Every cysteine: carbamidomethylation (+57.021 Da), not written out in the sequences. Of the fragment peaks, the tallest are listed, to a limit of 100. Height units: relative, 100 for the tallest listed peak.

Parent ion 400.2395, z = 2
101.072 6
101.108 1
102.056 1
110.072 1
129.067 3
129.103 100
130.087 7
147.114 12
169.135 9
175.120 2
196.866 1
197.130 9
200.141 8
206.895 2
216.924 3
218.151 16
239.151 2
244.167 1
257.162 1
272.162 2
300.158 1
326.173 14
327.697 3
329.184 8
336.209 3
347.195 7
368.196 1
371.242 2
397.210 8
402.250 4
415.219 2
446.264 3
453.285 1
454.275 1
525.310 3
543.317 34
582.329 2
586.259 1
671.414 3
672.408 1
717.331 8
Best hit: GAKPVEAK
Probability correct: 0.99
Competing matches: n/a
Mods: none
Calculated monoisotopic mass: 798.4600 Da
Precursor error: +5.6 ppm
Matched intensity: 83%
Protein's organism: Candida albicans
Order taken from the database: G1-A2
Marked peaks: 101.072 -> a2 | 101.108 -> immonium K | 102.056 -> immonium E | 129.067 -> b2 | 129.103 -> y1-H2O | 130.087 -> y1-NH3 | 147.114 -> y1 | 200.141 -> y2-H2O | 218.151 -> y2 | 239.151 -> b3-H2O | 257.162 -> b3 | 272.162 -> y5^2+ | 300.158 -> internal-VEA | 326.173 -> internal-PVE | 327.697 -> y6-NH3^2+ | 329.184 -> y3-H2O | 336.209 -> y6^2+ | 347.195 -> y3 | 397.210 -> internal-PVEA | 446.264 -> y4 | 453.285 -> b5 | 525.310 -> y5-H2O | 543.317 -> y5 | 582.329 -> b6 | 671.414 -> y6

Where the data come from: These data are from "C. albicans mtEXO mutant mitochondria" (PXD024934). The sample under study is from Candida albicans. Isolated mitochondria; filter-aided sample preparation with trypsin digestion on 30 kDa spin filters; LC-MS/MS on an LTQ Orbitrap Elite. Recorded for this sample: material: isolated mitochondria; extract: FASP trypsin digest. Proteins were digested with trypsin. Instrument used: LTQ Orbitrap Elite. Fragmentation used: HCD.